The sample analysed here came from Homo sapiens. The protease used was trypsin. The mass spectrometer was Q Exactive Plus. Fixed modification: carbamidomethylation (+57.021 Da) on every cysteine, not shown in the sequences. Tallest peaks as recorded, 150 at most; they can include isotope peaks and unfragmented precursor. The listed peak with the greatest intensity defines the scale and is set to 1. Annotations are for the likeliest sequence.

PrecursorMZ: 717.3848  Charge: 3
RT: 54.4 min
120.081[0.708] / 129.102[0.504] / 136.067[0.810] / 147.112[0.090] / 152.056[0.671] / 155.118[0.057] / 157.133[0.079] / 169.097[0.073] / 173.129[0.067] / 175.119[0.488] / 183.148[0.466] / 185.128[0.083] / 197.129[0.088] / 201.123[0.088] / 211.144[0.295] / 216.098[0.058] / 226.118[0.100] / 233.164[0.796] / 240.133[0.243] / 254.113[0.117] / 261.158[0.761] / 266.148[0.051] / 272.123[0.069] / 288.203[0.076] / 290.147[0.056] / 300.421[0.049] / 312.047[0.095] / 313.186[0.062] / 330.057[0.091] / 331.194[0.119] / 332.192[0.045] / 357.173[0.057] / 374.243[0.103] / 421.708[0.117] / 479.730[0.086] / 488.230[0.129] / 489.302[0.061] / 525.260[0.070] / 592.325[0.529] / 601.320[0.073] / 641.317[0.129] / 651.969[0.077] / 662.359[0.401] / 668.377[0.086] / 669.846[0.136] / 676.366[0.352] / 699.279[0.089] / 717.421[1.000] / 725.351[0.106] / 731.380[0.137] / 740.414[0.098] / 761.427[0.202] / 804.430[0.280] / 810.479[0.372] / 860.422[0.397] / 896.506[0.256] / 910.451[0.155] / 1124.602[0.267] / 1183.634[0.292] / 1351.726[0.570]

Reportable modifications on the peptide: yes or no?
Yes (phosphorylation on S13).

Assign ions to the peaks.
immonium F at 120.081, int LA-CO at 157.133, int PA at 169.097, y(1) at 175.119, int PL-CO at 183.148, int LA at 185.128, int PL at 211.144, a(2) at 233.164, b(2) at 261.158, int PAP at 266.148, y(2) at 290.147, int LAQ at 313.186, b(3) at 374.243, y(10)-H3PO4²⁺ at 592.325, y(10)²⁺ at 641.317, y(5) at 662.359, y(12)-H3PO4²⁺ at 676.366, y(12)²⁺ at 725.351, y(6)-H3PO4 at 731.380, y(13)-H3PO4²⁺ at 740.414, y(7)-H3PO4 at 860.422, y(16)-H3PO4²⁺ at 896.506, y(10)-H3PO4 at 1183.634, y(12)-H3PO4 at 1351.726

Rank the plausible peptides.
IFLAQKPAPLLES[+79.9663]PFKDR
Probability: 99%

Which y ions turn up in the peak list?
y1, y2, y5, y10 and y12.